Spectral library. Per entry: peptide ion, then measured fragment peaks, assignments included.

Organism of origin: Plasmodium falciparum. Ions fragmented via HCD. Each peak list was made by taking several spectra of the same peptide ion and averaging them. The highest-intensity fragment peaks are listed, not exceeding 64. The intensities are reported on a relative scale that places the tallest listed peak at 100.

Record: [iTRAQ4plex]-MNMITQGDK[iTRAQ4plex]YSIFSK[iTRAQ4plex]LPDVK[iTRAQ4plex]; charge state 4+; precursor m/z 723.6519
> 110.0714;16.8
> 136.0760;22.9 imm(Y)
> 145.1083;54.5 whole tag
> 145.1138;10.9
> 173.5158;10.1
> 175.1081;27.9
> 175.1188;16.6
> 213.0873;9.6 int PD
> 215.1396;34.9 int IT
> 229.1192;10.7
> 230.1985;22.1
> 246.0906;15.3 int NM
> 258.1936;25.3
> 272.1611;13.6
> 276.1530;38.8 b_1
> 276.1676;28.6
> 291.2162;58.9 y_1
> 301.2007;9.4
> 342.1298;15.7
> 388.2669;10.5
> 390.1945;13.6 b_2
> 390.2851;100.0 y_2
> 404.2997;11.3
> 455.2158;10.3
> 469.2463;12.5
> 493.2408;9.9 a_3
> 515.2961;16.8
> 521.2355;26.6 b_3
> 534.3001;12.9
> 570.8723;10.5
> 571.3766;19.7
> 574.3154;27.7
> 595.2390;10.8
> 602.3655;81.7 y_4
> 619.7147;30.1 y_12^3
> 634.3195;20.3 b_4
> 647.8271;12.1
> 654.3405;14.0 b_9^2
> 680.3394;15.0
> 711.4346;9.2 y_10^2
> 711.8981;11.3
> 715.4534;16.1 y_5
> 717.0565;12.4
> 719.4066;14.0
> 719.6529;10.7
> 719.9040;20.0
> 720.3809;12.4
> 726.0587;10.4
> 726.3904;30.2 b_15^3
> 753.4340;14.4 y_16^3
> 754.4147;11.1
> 755.0850;17.8
> 764.0828;34.5 b_16^3
> 779.3991;12.6
> 834.7779;29.5 b_18^3
> 872.8252;18.2 y_19^3
> 915.8401;10.6
> 916.5041;36.5
> 931.5826;13.7
> 1035.4758;9.3 b_8
> 1129.6401;9.3 y_16^2
> 1189.4713;77.9
> 1191.6405;16.1
> 1304.7252;11.9
Reliability: 0.99

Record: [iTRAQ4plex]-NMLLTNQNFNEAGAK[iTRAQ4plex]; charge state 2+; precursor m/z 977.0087
> 145.1086;18.1 whole tag
> 231.1569;3.3 a_1
> 246.1928;2.9
> 259.1516;29.3 b_1
> 291.2144;40.2 y_1
> 362.1981;10.3 a_2
> 362.2516;19.3 y_2
> 389.2085;2.6
> 390.1921;58.7 b_2
> 401.2647;1.8 y_3-H2O
> 417.2684;2.8
> 419.2728;48.7 y_3
> 425.1520;2.2
> 458.2547;4.6
> 472.3019;2.5 y_4-H2O
> 475.2812;49.4 a_3
> 486.2486;2.0 b_3-NH3
> 490.3102;62.9 y_4
> 502.2748;3.7
> 503.2762;100.0 b_3
> 505.2749;3.2
> 588.3663;11.0 a_4
> 601.3430;16.1 y_5-H2O
> 616.2352;3.0
> 616.3600;64.2 b_4
> 619.3528;22.7 y_5
> 652.3800;3.4
> 673.3811;4.9
> 699.3976;24.5 b_5-H2O
> 717.4067;6.2 b_5
> 733.3942;21.7 y_6
> 761.4338;8.2
> 813.4398;4.0 b_6-H2O
> 831.4493;9.1 b_6
> 880.4635;14.1 y_7
> 959.5031;5.9 b_7
> 959.9824;3.4
> 967.9962;5.4 precursor-H2O^2
> 968.4948;14.8 precursor-NH3^2
> 994.5016;10.4 y_8
Reliability: 0.99

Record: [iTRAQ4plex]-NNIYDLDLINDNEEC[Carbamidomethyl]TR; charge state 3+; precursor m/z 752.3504
> 101.0713;16.0
> 102.0554;22.0 imm(E)
> 110.0718;42.2
> 127.0872;9.6
> 129.1028;23.2
> 130.0503;9.2
> 130.0868;16.6
> 133.0436;6.4 imm(C(cam))
> 133.0613;11.0
> 136.0763;78.8 imm(Y)
> 143.1185;9.7
> 145.1087;29.5 whole tag
> 147.0770;10.2
> 147.1135;22.3
> 159.0924;8.5
> 175.1196;20.7 y_1
> 183.1136;10.7
> 183.1499;7.3
> 184.0723;11.7
> 185.0565;8.7
> 185.0929;10.4
> 187.1450;7.0
> 198.0883;7.4
> 199.1814;9.6
> 200.1402;13.9
> 201.1243;21.4
> 202.0830;10.2
> 212.0676;12.2
> 212.1038;7.9
> 215.1402;9.2
> 216.0989;10.4
> 226.0833;11.6
> 226.1195;8.6
> 228.1353;19.1
> 228.1837;12.3
> 229.0940;20.9
> 229.1195;19.3
> 230.0782;19.1
> 235.1198;6.9
> 244.0938;21.1
> 258.1947;8.7
> 259.1538;14.8 b_1
> 279.0988;8.0
> 291.2161;100.0
> 298.1415;6.6
> 344.1225;6.3 int NDN
> 373.1973;28.5 b_2
> 378.2486;7.6
> 404.3012;16.6
> 405.2606;18.5
> 420.2590;6.3
> 436.1990;11.8 y_3
> 458.2865;18.1 a_3
> 565.2425;14.4 y_4
> 649.3459;18.6 b_4
> 694.2849;8.3 y_5
> 765.3745;15.3
> 808.3290;22.8 y_6
> 923.3549;13.8 y_7
> 992.4860;62.7 b_7
> 1020.3728;13.0 y_8-NH3
> 1037.3994;38.5 y_8
> 1105.5729;7.1 b_8
> 1150.4851;8.3 y_9
Reliability: 0.99

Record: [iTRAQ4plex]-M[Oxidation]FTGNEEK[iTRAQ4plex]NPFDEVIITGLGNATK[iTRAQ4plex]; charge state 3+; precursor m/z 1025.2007
> 110.0715;21.5
> 129.1024;7.9
> 136.0758;23.9
> 143.1180;3.3
> 145.1083;51.8 whole tag
> 159.0919;7.2
> 175.1192;10.3
> 183.1132;3.2
> 183.1494;7.0
> 200.1505;8.0
> 211.1446;4.9
> 212.1031;9.1 int NP
> 215.1394;5.1 int IT
> 228.1342;5.7 int GLG
> 228.1820;20.2
> 244.0931;7.0 int NE
> 254.1501;7.2
> 283.1407;5.4
> 291.2149;100.0 y_1
> 292.1445;22.2 b_1
> 392.2626;55.9 y_2
> 404.2995;15.9
> 405.2596;3.9
> 458.2572;11.3
> 463.3000;27.1 y_3
> 489.1997;14.6 int PFDE
> 560.3170;4.3 y_4-NH3
> 577.3427;16.7 y_4
> 588.2667;7.0 int PFDEV
> 621.3090;7.7 b_8^2
> 634.3666;49.3 y_5
> 645.3311;4.6 int NEEK[iTRAQ4plex]
> 646.3318;33.4
> 678.3303;21.4 b_9^2
> 694.8574;7.8
> 726.8555;4.0 b_10^2
> 747.4546;13.3 y_6
> 754.3926;9.2
> 768.3889;5.5
> 768.8904;6.7
> 800.3859;7.9 b_11^2
> 804.4720;42.0 y_7
> 817.3933;9.2
> 825.4041;3.4
> 825.9047;36.8
> 857.9033;24.0 b_12^2
> 876.4307;7.9
> 881.9163;7.1
> 888.4947;6.2 y_8-NH3
> 890.4238;37.0
> 905.5187;48.3 y_8
> 908.4300;4.1
> 913.9125;5.3 b_13-NH3^2
> 917.4472;6.5
> 922.4253;32.3 b_13^2
> 926.4635;4.2
> 939.9599;13.8
> 950.4652;3.4
> 971.9598;17.2 b_14^2
> 1018.6034;28.0 y_9
> 1029.5033;4.0
> 1131.6877;15.6 y_10
> 1291.6548;9.8 b_9-CH4SO
> 1355.6469;4.6 b_9
Reliability: 0.99